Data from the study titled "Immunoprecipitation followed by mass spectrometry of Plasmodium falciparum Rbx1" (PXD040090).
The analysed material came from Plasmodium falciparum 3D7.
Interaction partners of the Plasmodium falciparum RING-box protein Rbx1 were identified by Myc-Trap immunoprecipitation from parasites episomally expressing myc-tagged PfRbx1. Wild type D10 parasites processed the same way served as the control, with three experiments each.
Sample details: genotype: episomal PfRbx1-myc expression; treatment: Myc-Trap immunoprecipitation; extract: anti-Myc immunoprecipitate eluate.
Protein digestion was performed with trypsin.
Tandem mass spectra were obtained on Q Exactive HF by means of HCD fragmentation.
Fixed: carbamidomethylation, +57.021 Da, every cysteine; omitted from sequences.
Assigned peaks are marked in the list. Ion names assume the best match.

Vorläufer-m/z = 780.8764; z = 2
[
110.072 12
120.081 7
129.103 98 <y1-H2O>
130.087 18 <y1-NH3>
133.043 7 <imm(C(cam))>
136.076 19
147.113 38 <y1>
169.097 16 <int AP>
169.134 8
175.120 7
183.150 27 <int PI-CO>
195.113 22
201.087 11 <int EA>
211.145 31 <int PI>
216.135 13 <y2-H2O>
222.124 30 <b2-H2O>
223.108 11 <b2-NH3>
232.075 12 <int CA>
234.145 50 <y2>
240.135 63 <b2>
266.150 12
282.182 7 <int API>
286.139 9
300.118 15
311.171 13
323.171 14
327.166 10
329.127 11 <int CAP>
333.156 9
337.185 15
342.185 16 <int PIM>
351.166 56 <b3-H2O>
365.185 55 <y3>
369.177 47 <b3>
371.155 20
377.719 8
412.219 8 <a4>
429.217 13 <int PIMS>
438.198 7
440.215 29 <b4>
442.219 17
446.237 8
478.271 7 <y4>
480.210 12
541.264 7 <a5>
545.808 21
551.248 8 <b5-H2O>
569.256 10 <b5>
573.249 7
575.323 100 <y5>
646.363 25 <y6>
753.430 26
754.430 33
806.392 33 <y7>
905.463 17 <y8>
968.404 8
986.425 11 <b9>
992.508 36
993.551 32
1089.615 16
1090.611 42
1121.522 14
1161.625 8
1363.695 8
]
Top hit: [Gln->pyro-Glu]-QKEAESVCAPIMSK
ID confidence: confident
PTMs: cyclisation to pyroglutamate on the N-terminus; Elemental formula: C65H109N17O23S2; Error: +3.8 ppm; Intensity explained: 64%; Backbone bonds with an ion: 12 of 13; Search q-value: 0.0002; Measured neutral mass: 1559.738 Da; Order taken from the database: Q1-K2